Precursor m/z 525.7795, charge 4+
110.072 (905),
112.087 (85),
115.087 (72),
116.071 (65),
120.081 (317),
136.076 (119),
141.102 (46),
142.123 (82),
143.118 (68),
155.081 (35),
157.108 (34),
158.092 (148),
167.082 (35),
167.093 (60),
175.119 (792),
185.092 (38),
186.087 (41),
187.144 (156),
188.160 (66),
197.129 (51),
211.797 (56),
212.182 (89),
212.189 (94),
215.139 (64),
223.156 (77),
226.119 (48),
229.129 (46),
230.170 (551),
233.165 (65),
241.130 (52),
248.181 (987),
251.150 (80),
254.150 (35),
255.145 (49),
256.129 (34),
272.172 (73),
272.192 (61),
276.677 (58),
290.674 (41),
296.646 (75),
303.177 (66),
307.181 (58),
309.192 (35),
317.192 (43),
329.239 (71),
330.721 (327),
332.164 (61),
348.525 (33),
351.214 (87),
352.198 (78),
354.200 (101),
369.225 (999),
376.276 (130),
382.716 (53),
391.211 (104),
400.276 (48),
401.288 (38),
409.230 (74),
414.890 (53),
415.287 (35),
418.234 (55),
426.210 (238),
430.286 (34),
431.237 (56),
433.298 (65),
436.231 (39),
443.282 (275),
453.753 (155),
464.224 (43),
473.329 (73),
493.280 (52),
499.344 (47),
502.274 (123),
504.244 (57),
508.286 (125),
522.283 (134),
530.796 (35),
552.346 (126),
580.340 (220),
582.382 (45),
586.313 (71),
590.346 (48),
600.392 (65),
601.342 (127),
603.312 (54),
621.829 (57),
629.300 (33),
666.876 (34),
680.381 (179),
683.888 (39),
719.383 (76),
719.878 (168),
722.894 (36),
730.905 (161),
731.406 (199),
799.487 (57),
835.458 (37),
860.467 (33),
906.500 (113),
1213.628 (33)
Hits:
- [TMT6plex]-VNHPSAAHQAFQVDPPR (99%)
PTMs: a TMT 6/10/11-plex tag on the N-terminus; Formula: C90[13C]4H143N28[15N]O26; Calculated mass: 2099.0864 Da; Intensity explained: 50%; Bond coverage: 12 of 16; From protein: DUF3291 domain-containing protein (Synpcc7942_2103, Q31LD6); Position in protein: 116-132; Protein's organism: Synechococcus elongatus; Order taken from the database: P4-S5, F11-D14
Explained peaks:
- 369.225: y3
- 110.072: imm H
- 175.119: y1
- 230.170: cleaved tag
- 120.081: imm F
- 443.282: b2
- 580.340: b3
- 453.753: b7^2
- 158.092: y1-NH3
- 522.283: b8^2
- 552.346: a3
- 906.500: b7
- 391.211: b9^3
- 351.214: y3-H2O
- 112.087: imm R-NH3
- 352.198: y3-NH3
- 409.230: b6-H2O^2
- 272.172: y2
- 329.239: b1
- 586.313: b9^2
- 621.829: b10^2
- 418.234: b6^2
- 382.716: b5^2
- 414.890: b10^3
- 255.145: y2-NH3
- 464.224: internal PSAAH
- 290.674: b3^2
- 185.092: internal PS
- 835.458: b6
- 167.082: internal PS-H2O
- 415.287: a2
- 157.108: y1-H2O
- 256.129: internal PSA
- 348.525: b8^3

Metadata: The sample was prepared from Synechococcus elongatus PCC 7942 = FACHB-805. Proteomic analysis of a Synechococcus elongatus PCC 7942 strain engineered for inducible sucrose secretion, to see how sucrose export changes the proteome. Samples were TMT-labelled and pooled, so the single run holds several conditions mixed together. The peptides come from proteins digested with trypsin. The instrument was Q Exactive HF.